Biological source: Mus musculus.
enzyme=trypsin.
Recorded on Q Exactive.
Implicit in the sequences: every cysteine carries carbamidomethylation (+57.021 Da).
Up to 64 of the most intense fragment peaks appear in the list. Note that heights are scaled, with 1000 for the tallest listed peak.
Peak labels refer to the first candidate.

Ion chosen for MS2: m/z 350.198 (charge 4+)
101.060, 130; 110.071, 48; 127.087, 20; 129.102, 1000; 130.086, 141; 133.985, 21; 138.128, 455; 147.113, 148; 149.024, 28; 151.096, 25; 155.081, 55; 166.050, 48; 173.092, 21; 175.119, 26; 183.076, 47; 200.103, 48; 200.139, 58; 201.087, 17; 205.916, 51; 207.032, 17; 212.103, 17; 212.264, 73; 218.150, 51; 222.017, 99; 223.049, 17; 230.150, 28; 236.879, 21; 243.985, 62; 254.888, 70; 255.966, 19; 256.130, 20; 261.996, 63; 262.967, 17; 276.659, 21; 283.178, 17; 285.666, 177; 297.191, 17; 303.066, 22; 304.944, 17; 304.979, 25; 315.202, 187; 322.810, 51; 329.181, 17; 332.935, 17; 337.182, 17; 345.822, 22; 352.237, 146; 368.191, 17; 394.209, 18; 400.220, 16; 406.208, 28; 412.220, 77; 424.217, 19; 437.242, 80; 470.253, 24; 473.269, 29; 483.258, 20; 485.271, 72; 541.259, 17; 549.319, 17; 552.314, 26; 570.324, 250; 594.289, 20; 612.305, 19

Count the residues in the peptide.
14 residues long.

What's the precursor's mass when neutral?
It comes to 1396.763 Da, via (m/z − 1.00728) × 4.

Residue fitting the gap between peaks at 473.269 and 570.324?
Gap of 97.055 observed, consistent with residue mass 97.053 for proline (P).

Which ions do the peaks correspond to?
147.113 is y1 +K | 218.150 is y2 +A | 315.202 is y3 +P | 473.269 is y5 +GT | 570.324 is y6 +P | 285.666 is y6^2 | 485.271 is y10^2 | 549.319 is y11^2 +K | 200.103 is b2 +AQ | 129.102 is y1-H2O | 130.086 is y1-NH3 | 200.139 is y2-H2O | 297.191 is y3-H2O | 552.314 is y6-H2O | 276.659 is y6-H2O^2 | 183.076 is b2-NH3 | 412.220 is b4-NH3 | 483.258 is b5-NH3 | 256.130 is int(PGT) | 283.178 is int(KPG) | 329.181 is int(KAE) | 400.220 is int(KAEA) | 424.217 is int(PGTPA)

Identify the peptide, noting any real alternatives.
AQTKAEAKPGTPAK (secure, 99%)